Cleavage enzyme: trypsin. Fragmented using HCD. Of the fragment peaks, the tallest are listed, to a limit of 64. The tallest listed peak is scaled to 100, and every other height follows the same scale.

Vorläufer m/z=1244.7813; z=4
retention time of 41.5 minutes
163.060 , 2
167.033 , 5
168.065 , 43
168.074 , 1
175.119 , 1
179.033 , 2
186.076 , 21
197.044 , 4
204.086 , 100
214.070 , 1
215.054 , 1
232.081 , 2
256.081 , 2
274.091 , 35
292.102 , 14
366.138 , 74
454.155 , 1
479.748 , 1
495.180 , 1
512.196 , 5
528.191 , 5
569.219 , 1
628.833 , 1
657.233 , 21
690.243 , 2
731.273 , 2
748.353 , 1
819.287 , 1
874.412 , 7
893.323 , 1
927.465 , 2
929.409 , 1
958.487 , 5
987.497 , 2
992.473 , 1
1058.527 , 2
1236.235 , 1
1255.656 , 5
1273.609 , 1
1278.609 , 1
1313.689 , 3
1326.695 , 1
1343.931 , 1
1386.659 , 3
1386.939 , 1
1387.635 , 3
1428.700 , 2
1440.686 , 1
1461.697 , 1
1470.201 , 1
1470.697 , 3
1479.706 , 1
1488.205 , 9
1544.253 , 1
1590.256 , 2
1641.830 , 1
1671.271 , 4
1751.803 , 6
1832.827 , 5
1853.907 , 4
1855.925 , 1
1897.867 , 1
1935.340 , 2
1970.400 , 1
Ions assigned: no ion series assigned
Sequence: not identified
Precursor neutral mass: 4975.096 Da